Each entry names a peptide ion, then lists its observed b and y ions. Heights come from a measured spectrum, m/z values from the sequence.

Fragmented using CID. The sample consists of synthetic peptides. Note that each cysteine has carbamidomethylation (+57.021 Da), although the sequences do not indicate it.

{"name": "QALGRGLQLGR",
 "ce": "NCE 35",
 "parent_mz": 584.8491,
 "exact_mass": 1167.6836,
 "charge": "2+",
 "mzs": [175.119, 200.103, 232.140, 292.169, 313.187, 322.198, 345.224, 370.208, 400.248, 412.741, 428.759, 469.283, 473.283, 497.793, 520.820, 526.310, 586.367, 643.389, 696.415, 799.490, 824.474, 856.511, 937.558, 969.595, 994.579, 1040.632],
 "intensities": [21, 100, 6, 3, 16, 2, 19, 3, 5, 3, 2, 3, 24, 5, 14, 18, 1, 79, 13, 3, 21, 4, 14, 67, 51, 3],
 "ann": ["y1", "b2", "y2", "b6++", "b3", "y6++", "y3", "b4", "y7++", "b8++", "y8++", "b9++", "y4", "b10++", "y10++", "b5", "y5", "y6", "b7", "y7", "b8", "y8", "b9", "y9", "b10", "y10"]}

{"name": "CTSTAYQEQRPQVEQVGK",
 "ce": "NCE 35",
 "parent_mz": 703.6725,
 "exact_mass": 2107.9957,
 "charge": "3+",
 "mzs": [204.134, 216.134, 262.086, 303.203, 330.190, 349.118, 431.261, 442.745, 450.165, 520.796, 521.202, 560.304, 584.825, 613.267, 649.347, 659.372, 661.793, 684.266, 713.376, 725.823, 775.357, 787.431, 794.908, 812.324, 830.426, 839.878, 880.950, 884.484, 903.907, 924.466, 941.367, 953.442, 974.990, 981.952, 1040.585, 1069.426, 1168.643, 1225.527, 1297.686, 1678.749],
 "intensities": [1, 1, 5, 1, 1, 2, 1, 1, 3, 9, 9, 1, 11, 5, 12, 2, 3, 2, 8, 1, 1, 1, 51, 1, 24, 1, 29, 6, 1, 100, 1, 1, 5, 1, 1, 1, 1, 1, 1, 1],
 "ann": ["y2", "y4++", "b2", "y3", "y6++", "b3", "y4", "y8++", "b4", "y9++", "b5", "y5", "y10++", "b10++", "y11++", "y6", "b11++", "b6", "y12++", "b12++", "b13++", "y7", "y13++", "b7", "y14++", "b14++", "y15++", "y8", "b15++", "y16++", "b8", "b16++", "y17++", "b17++", "y9", "b9", "y10", "b10", "y11", "b14"]}

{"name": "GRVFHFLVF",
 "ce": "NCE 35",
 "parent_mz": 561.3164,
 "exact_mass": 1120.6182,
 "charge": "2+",
 "mzs": [166.086, 214.130, 265.155, 299.166, 313.198, 372.701, 378.239, 405.221, 429.243, 460.267, 478.777, 525.307, 532.806, 597.326, 662.366, 744.394, 809.434, 857.478, 908.503, 956.547],
 "intensities": [3, 1, 5, 1, 3, 17, 11, 1, 53, 2, 100, 3, 5, 7, 2, 20, 3, 9, 1, 4],
 "ann": ["y1", "b2", "y2", "b5++", "b3", "b6++", "y3", "y6++", "b7++", "b4", "b8++", "y4", "y8++", "b5", "y5", "b6", "y6", "b7", "y7", "b8"]}

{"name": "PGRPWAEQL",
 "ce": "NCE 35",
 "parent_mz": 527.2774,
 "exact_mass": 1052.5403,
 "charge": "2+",
 "mzs": [155.081, 204.621, 260.160, 311.183, 333.180, 389.203, 397.701, 408.235, 460.240, 461.730, 478.751, 594.315, 646.320, 665.352, 743.372, 794.394, 899.473, 922.453, 956.495],
 "intensities": [1, 1, 7, 17, 3, 3, 11, 1, 3, 100, 1, 9, 1, 16, 12, 34, 1, 6, 1],
 "ann": ["b2", "b4++", "y2", "b3", "b6++", "y3", "b7++", "b4", "y4", "b8++", "y8++", "b5", "y5", "b6", "y6", "b7", "y7", "b8", "y8"]}

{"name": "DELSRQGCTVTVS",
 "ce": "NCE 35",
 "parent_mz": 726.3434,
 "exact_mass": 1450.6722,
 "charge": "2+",
 "mzs": [205.118, 245.077, 306.166, 358.161, 365.180, 405.234, 445.193, 473.706, 504.251, 506.282, 524.230, 547.767, 573.764, 601.294, 604.309, 624.288, 666.313, 668.830, 673.822, 729.353, 786.374, 851.393, 946.405, 1007.494, 1047.452, 1094.526, 1146.521, 1207.610, 1247.568, 1346.637],
 "intensities": [1, 2, 11, 2, 1, 2, 3, 1, 1, 5, 2, 4, 15, 17, 9, 56, 7, 9, 100, 1, 4, 7, 12, 3, 7, 4, 60, 1, 12, 1],
 "ann": ["y2", "b2", "y3", "b3", "b6++", "y4", "b4", "b8++", "y9++", "y5", "b9++", "y10++", "b10++", "b5", "y11++", "b11++", "y6", "y12++", "b12++", "b6", "b7", "y8", "b8", "y9", "b9", "y10", "b10", "y11", "b11", "b12"]}